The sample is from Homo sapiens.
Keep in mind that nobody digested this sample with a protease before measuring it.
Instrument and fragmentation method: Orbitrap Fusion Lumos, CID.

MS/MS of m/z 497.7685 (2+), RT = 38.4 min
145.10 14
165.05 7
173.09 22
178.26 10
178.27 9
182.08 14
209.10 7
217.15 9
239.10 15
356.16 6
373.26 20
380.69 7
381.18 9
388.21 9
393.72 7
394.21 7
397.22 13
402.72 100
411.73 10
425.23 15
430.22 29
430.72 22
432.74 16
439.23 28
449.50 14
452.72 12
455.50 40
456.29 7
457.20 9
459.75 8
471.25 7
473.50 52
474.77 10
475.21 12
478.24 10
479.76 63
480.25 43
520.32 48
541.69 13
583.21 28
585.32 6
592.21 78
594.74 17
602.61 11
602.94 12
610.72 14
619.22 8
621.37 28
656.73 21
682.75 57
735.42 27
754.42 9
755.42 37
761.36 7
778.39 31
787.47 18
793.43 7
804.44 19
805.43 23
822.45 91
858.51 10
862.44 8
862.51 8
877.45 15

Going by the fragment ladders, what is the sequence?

The precursor at m/z 497.7685 with charge 2+ has a neutral mass of 993.522 Da.

The y ladder begins at 19.018 (water plus a proton) and is read from the C-terminus:
y2 217.15: +198.13 = possibly V + V
y3 373.26: +156.11 = R
y4 520.32: +147.06 = F
y5 621.37: +101.05 = T
y6 735.42: +114.05 = N
y7 822.45: +87.03 = S
The last y ion falls 172.08 short of MH+, which corresponds to a mass that would fit A + T

From the N-terminus, the b series, with one proton (1.007) as its origin:
b2 173.09: +172.08 = a mass that would fit A + T
b ion 475.21: +302.12 = an unresolved gap
b ion 778.39: +303.18 = a mass that would fit F + R
b ion 877.45: +99.06 = V
Whole peptide (MH+, less water) minus the last b ion: 99.07 = V

That gives (172.08 Da)SNTFRVV; these steps do not settle the rest.

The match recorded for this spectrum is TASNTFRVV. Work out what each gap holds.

TA weighs 172.085, for the gap of 172.08.
Peptide mass: 993.524 Da (calculated).

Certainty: very strong
Peak identities: 402.72 = y7-H2O^2; 822.45 = y7; 520.32 = y4; 778.39 = b7; 430.22 = b8-H2O^2; 439.23 = b8^2; 621.37 = y5; 735.42 = y6; 805.43 = y7-NH3; 430.72 = b8-NH3^2; 173.09 = b2; 373.26 = y3; 804.44 = y7-H2O; 877.45 = b8; 145.10 = a2; 475.21 = b5; 411.73 = y7^2; 457.20 = b5-H2O; 381.18 = b7-NH3^2; 217.15 = y2; 761.36 = b7-NH3; 380.69 = b7-H2O^2; 356.16 = b4-H2O